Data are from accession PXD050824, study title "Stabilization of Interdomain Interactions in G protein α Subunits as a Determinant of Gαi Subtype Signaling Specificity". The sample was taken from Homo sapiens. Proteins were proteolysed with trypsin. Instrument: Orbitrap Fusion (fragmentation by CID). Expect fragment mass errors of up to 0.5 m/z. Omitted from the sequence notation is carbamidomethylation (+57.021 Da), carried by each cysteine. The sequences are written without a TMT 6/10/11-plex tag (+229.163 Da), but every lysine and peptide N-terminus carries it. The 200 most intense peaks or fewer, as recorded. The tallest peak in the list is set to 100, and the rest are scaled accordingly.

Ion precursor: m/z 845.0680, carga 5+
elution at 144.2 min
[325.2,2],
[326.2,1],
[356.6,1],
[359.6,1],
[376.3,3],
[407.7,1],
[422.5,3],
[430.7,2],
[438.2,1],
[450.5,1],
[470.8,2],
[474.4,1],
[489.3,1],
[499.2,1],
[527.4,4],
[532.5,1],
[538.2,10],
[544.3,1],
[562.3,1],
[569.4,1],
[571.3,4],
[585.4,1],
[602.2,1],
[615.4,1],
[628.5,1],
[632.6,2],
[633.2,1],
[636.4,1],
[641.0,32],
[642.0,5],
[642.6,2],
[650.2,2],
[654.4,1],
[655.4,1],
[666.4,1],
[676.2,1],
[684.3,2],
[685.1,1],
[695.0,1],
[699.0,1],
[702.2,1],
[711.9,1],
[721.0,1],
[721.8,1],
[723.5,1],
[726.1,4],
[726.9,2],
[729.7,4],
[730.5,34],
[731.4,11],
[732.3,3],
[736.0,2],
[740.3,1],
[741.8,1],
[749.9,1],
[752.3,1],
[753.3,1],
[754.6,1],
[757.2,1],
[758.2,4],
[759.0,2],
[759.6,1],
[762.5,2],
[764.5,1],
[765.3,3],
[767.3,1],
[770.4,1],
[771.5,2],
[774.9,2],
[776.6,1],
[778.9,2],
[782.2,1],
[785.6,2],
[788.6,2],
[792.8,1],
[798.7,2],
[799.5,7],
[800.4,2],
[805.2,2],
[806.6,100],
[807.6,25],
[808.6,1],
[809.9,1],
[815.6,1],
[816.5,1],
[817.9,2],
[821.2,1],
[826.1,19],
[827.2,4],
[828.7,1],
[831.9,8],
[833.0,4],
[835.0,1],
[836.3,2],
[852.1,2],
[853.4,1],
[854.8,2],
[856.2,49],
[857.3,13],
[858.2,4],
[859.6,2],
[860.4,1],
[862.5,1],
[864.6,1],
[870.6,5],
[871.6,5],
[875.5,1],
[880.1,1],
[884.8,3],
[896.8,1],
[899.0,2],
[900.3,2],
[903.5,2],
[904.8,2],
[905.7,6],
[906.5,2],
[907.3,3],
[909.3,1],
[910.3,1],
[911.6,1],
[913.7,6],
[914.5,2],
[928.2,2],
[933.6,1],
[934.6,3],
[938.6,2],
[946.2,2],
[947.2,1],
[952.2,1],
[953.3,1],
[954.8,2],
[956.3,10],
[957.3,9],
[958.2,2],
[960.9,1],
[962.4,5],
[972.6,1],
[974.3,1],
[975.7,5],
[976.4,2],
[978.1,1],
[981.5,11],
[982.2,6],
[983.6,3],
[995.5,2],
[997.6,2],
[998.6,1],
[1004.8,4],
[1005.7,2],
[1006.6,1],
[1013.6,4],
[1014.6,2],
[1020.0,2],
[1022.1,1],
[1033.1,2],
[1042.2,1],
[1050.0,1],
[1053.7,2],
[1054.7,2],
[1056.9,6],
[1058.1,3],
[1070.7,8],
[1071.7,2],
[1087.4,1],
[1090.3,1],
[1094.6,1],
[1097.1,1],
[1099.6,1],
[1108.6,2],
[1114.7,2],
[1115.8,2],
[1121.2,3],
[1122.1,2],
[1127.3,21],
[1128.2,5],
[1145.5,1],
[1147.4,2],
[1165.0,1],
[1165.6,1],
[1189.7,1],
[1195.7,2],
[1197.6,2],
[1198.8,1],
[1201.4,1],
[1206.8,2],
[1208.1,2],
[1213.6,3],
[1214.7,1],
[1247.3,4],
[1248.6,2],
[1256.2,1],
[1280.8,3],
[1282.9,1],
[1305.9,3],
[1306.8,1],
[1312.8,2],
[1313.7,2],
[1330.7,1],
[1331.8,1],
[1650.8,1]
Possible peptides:
- VGSAADIPINISETDLSLLTATVVPPSGREEPCLLK	90%
Modifications: only the fixed ones
Calculated mass: 4220.3020 Da
Precursor error: +0.4 ppm
Bond coverage: 10 of 35
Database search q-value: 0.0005
Protein match: Filamin-A (FLNA, P21333)
Protein positions: 1965-2000
Species: Homo sapiens
Measured neutral mass: 4220.304 Da
Order taken from the database: V1-D6, P8-I9, N10-I11, S12-A21, P25-E31, P32-L35
Ions assigned: {"806.6": "y12(2+)", "856.2": "y13(2+)", "730.5": "b6", "641.0": "b11(2+)", "1127.3": "y29(3+)", "981.5": "y25(3+)", "731.4": "b6 isotope", "956.3": "y15(2+)", "376.3": "y1", "1305.9": "b24(2+)", "1280.8": "b11", "859.6": "y5", "1206.8": "b22(2+)", "1053.7": "b9"}